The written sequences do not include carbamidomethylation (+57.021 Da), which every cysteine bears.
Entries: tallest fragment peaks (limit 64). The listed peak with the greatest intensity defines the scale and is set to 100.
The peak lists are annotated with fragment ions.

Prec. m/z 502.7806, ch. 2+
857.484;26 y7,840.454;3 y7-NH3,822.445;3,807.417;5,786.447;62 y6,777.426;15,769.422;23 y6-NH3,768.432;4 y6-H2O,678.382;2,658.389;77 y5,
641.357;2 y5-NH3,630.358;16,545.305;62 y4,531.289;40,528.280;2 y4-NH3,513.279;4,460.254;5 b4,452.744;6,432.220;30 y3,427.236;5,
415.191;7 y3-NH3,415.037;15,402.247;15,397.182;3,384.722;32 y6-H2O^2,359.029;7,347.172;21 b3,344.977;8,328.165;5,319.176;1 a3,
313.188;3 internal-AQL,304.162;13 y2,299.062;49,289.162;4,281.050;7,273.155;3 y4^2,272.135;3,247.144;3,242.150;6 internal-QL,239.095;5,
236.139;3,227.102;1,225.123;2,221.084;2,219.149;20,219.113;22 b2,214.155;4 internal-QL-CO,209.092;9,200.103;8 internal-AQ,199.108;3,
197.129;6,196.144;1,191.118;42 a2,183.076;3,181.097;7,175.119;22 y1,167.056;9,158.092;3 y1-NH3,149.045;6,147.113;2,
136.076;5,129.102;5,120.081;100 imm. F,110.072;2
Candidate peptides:
* FAQLLQER (prob. 0.99)
Chemical formula: C45H73N13O13 | Monoisotopic mass: 1003.5451 Da | Share of listed intensity explained: 66% | Measured neutral mass: 1003.547 Da

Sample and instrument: Derived from Homo sapiens. Fragmentation by HCD.